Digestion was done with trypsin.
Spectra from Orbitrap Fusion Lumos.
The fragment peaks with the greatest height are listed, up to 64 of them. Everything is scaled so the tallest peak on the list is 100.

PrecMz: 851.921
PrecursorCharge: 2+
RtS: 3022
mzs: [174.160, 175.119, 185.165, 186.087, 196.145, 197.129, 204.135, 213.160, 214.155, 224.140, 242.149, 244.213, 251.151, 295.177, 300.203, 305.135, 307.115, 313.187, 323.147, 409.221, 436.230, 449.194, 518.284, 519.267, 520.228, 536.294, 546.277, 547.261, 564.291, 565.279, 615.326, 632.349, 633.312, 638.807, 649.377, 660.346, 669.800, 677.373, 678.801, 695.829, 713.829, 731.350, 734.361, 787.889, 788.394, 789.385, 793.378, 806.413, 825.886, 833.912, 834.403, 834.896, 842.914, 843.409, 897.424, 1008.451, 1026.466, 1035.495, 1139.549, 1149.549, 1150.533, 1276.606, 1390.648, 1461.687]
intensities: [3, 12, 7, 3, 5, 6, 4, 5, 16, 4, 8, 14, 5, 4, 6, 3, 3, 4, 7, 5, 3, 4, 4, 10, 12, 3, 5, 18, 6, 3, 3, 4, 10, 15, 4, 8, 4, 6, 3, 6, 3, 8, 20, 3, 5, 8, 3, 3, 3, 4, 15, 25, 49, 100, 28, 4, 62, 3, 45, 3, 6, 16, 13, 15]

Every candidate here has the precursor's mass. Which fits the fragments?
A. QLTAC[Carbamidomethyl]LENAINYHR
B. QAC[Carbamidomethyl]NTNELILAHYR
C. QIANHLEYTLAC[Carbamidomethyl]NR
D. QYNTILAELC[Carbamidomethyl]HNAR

C; QIANHLEYTLAC[Carbamidomethyl]NR. The counts of b and y ions that match are 5 for A, 4 for B, 20 for C and 2 for D.

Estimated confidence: almost certain
Peak annotations:
175.119 → y1
449.194 → y3
520.228 → y4
633.312 → y5
734.361 → y6
897.424 → y7
1026.466 → y8
1139.549 → y9
1276.606 → y10
638.807 → y10 2+
1390.648 → y11
695.829 → y11 2+
1461.687 → y12
731.350 → y12 2+
787.889 → y13 2+
242.149 → b2
313.187 → b3
564.291 → b5
677.373 → b6
806.413 → b7
1008.451 → y8-H2O
224.140 → b2-H2O
295.177 → b3-H2O
409.221 → b4-H2O
546.277 → b5-H2O
547.261 → b5-NH3
660.346 → b6-NH3
789.385 → b7-NH3
214.155 → a2
536.294 → a5
649.377 → a6
842.914 → prec-H2O 2+
843.409 → prec-NH3 2+
186.087 → int. AN
251.151 → int. HL
323.147 → int. ANH
436.230 → int. IANH
788.394 → y13 2+ 13C